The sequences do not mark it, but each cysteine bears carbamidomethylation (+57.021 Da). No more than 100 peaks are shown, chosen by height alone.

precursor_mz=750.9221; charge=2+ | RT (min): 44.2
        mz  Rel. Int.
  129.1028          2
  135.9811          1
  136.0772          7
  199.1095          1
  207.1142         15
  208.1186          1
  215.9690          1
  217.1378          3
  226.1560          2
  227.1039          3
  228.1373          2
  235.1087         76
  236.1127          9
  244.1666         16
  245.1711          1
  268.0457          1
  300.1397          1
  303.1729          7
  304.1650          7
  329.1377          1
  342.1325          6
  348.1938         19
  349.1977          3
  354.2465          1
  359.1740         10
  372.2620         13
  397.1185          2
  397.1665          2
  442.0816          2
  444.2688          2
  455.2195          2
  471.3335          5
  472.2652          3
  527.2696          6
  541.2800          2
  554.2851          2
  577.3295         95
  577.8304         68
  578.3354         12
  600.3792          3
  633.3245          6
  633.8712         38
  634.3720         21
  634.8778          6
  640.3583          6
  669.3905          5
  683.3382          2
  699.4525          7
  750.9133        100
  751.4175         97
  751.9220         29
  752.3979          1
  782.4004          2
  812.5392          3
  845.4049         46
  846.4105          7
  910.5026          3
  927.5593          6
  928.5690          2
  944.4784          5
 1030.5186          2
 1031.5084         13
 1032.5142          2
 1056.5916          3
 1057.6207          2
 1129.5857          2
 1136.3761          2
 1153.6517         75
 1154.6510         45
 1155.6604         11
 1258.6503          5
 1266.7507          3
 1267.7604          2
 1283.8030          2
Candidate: YALPEDLVEVKPK
Certainty: 0.99
Alternatives: none
Modifications: none | Theoretical neutral mass: 1499.8235 Da | Share of listed intensity explained: 61% | Source protein: Plastin-3 (PLS3, P13797) | Location: 601-613 | Taxon: Homo sapiens | Precursor neutral mass: 1499.830 Da
What each peak is: 244.1666 y2, 372.2620 y3, 471.3335 y4, 600.3792 y5, 699.4525 y6, 812.5392 y7, 927.5593 y8, 1056.5916 y9, 1153.6517 y10, 577.3295 y10^2+, 1266.7507 y11, 633.8712 y11^2+, 669.3905 y12^2+, 235.1087 b2, 348.1938 b3, 1030.5186 b9, 1129.5857 b10, 129.1028 y1-H2O, 226.1560 y2-H2O, 207.1142 a2, 199.1095 PE-CO internal, 227.1039 PE internal, 342.1325 PED internal, 455.2195 LPED internal, 554.2851 PEDLV internal, 136.0772 Imm-Y, 208.1186 a2 isotope, 236.1127 b2 isotope, 245.1711 y2 isotope, 349.1977 b3 isotope, 577.8304 y10^2+ isotope, 578.3354 y10^2+ 2nd isotope, 634.3720 y11^2+ isotope, 634.8778 y11^2+ 2nd isotope, 928.5690 y8 isotope, 1154.6510 y10 isotope, 1155.6604 y10 2nd isotope, 1267.7604 y11 isotope

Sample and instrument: Sample source (organism): Homo sapiens. Ion dissociation was performed by HCD.